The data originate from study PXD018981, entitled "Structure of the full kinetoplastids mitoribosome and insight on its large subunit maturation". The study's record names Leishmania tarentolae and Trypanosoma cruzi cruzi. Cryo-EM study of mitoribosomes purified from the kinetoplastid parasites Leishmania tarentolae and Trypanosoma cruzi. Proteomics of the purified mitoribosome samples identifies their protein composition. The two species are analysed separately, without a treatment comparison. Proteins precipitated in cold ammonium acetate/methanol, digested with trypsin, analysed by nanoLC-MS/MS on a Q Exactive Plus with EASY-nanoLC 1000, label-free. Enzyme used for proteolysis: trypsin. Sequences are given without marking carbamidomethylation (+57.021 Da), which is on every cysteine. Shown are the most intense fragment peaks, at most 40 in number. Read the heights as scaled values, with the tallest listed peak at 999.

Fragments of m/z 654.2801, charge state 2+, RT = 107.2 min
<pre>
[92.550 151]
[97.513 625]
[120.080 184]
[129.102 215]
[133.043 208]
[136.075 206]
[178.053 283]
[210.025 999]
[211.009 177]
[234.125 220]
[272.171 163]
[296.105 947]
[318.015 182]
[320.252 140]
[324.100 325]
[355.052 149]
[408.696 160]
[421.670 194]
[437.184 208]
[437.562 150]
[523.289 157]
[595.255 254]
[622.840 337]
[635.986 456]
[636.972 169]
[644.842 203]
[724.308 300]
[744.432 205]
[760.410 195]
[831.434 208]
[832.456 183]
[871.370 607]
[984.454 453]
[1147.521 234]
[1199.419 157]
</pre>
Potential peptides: {"CYLFECYPR": 0.99}
Modifications: only the fixed ones | Chemical formula: C59H82N14O16S2 | Bond coverage: 6 of 8
Peak annotations: 272.171 is y2 +PR; 595.255 is y4 +CY; 724.308 is y5 +E; 871.370 is y6 +F; 984.454 is y7 +L; 1147.521 is y8 +Y; 324.100 is b2 +CY; 437.184 is b3 +L; 133.043 is a1; 296.105 is a2; 120.080 is immonium F; 136.075 is immonium Y